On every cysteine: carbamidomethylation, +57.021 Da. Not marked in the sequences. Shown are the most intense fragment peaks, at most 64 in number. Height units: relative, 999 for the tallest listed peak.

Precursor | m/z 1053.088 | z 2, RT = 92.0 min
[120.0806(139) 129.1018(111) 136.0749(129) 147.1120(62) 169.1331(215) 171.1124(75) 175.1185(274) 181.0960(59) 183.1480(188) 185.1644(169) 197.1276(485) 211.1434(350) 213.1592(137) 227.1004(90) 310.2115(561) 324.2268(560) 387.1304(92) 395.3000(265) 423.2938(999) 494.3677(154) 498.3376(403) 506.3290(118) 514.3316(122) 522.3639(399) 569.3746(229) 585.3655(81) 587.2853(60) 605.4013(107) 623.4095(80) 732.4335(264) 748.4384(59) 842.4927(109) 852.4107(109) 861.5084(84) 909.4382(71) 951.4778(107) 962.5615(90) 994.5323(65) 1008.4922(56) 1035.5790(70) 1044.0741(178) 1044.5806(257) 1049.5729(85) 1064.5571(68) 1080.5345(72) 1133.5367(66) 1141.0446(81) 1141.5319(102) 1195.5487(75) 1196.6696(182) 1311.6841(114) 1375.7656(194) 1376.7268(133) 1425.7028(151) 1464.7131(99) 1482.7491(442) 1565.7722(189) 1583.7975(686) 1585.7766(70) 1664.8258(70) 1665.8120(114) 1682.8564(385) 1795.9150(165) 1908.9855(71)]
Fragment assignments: no ion series assigned
Proposed peptide: none found
Neutral mass: 2104.161 Da

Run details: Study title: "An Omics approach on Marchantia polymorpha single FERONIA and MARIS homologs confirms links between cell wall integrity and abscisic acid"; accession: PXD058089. Sample from Marchantia polymorpha. Enzyme: trypsin. Acquisition details: instrument Q Exactive Plus, fragmentation HCD.